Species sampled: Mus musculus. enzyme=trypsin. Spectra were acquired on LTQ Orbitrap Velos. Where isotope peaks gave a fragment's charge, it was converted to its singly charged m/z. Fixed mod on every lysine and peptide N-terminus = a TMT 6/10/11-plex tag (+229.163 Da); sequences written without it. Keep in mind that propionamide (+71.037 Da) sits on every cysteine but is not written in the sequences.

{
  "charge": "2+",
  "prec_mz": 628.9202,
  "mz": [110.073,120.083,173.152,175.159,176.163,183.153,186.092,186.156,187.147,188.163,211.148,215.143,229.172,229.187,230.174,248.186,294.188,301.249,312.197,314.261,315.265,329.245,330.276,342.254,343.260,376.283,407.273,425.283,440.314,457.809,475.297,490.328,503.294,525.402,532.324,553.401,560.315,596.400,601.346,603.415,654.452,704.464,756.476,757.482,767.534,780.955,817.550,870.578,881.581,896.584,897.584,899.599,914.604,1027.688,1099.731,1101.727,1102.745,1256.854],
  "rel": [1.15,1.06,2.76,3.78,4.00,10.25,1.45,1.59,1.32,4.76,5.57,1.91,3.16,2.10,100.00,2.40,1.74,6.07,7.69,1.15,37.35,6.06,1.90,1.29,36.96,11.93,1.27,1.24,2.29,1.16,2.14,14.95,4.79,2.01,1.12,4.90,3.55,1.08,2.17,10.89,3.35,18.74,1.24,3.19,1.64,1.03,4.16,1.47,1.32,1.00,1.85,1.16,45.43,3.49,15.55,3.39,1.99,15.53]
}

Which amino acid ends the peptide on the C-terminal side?
Lysine (K).

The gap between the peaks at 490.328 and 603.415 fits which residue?
The gap comes to 113.087. The residue that fits is leucine or isoleucine (L/I), residue mass 113.084.

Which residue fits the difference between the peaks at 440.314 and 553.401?
The gap equals 113.087 and corresponds to leucine or isoleucine (L/I), which has a residue mass of 113.084.

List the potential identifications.
LPITLNK - 90%; IPLTINK - 10%

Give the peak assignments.
376.283 y1 +K; 490.328 y2 +N; 603.415 y3 +L; 704.464 y4 +T; 817.550 y5 +I; 914.604 y6 +P; 457.809 y6^2; 343.260 b1 +L; 440.314 b2 +P; 553.401 b3 +I; 654.452 b4 +T; 767.534 b5 +L; 881.581 b6 +N; 897.584 y6-17; 315.265 a1; 525.402 a3; 1256.854 precursor; 183.153 internal PI-28; 187.147 internal IT-28; 211.148 internal PI; 215.143 internal IT; 294.188 internal PIT-18; 312.197 internal PIT; 425.283 internal PITL; 230.174 whole tag

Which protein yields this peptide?
AP-2 complex subunit alpha-2 (Ap2a2, P17427), residues 818 to 824; the same sequence is also encoded elsewhere (other genes: 1).

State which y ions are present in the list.
y1, y2, y3, y4, y5 and y6.

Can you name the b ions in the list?
b1, b2, b3, b4, b5 and b6.

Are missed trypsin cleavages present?
None present.